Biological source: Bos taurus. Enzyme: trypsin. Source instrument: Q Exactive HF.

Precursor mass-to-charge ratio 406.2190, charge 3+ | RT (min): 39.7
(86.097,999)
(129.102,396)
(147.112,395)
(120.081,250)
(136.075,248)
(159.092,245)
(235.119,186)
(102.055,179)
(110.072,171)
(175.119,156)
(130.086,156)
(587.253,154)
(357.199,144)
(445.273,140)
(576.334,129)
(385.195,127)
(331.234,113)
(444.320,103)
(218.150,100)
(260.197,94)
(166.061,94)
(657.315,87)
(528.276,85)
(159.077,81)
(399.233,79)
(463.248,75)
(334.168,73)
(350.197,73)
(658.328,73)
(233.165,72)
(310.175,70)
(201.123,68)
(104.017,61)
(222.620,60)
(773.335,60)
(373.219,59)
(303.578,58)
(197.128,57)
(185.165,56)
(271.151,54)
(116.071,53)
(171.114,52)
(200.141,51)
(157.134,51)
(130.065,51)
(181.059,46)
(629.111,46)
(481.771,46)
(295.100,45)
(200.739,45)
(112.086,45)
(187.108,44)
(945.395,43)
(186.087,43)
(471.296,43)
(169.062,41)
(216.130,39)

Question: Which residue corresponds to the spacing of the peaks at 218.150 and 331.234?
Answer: Spacing 113.084 -> leucine or isoleucine (L/I), residue mass 113.084.

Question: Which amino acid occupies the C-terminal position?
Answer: Lysine (K)

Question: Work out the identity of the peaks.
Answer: {"147.112": "y1+ +K", "218.150": "y2+ +A", "331.234": "y3+ +L", "444.320": "y4+ +L", "373.219": "y6++ +DW", "271.151": "b2+ +RN", "385.195": "b3+ +N", "587.253": "b5+ +SD", "773.335": "b6+ +W", "129.102": "y1-H2O+", "130.086": "y1-NH3+", "200.141": "y2-H2O+", "201.123": "y2-NH3+", "357.199": "a3+", "86.097": "imm L/I", "112.086": "imm R-NH3", "159.092": "imm W"}

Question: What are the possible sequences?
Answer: RNNSDWLLAK (99%)

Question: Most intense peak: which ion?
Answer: m/z 86.097, ion imm L/I, the immonium ion of leucine or isoleucine.

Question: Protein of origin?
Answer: NAD-capped RNA hydrolase NUDT12 (NUDT12, Q29RH3), residues 115 to 124.

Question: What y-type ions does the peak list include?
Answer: y1, y2, y3, y4 and y6.

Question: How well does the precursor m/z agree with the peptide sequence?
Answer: The mass error is -0.7 ppm, as the calculated m/z is 406.2193.